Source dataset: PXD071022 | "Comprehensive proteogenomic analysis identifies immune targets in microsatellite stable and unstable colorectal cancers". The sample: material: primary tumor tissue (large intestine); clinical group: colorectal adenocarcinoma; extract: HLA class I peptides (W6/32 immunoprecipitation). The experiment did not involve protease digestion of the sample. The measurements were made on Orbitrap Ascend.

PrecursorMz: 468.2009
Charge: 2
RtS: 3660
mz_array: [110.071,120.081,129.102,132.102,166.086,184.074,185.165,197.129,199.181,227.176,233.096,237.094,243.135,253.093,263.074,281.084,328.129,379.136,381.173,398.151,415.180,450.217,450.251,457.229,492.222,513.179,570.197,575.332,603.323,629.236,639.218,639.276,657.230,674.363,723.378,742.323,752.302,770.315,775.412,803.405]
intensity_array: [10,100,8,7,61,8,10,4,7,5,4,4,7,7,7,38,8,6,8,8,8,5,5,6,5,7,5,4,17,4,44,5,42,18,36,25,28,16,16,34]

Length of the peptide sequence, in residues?
It contains 8 residues.

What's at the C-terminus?
Phenylalanine, i.e. F.

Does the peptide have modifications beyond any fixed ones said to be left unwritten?
No.

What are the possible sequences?
MEHDGSLF (prob. 99%)

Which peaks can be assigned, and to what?
110.071 → imm(H)
120.081 → imm(F)
166.086 → y1
233.096 → a2
253.093 → int. HD
398.151 → b3
513.179 → b4
570.197 → b5
629.236 → a6
639.218 → b6-H2O
657.230 → b6
742.323 → a7
752.302 → b7-H2O
770.315 → b7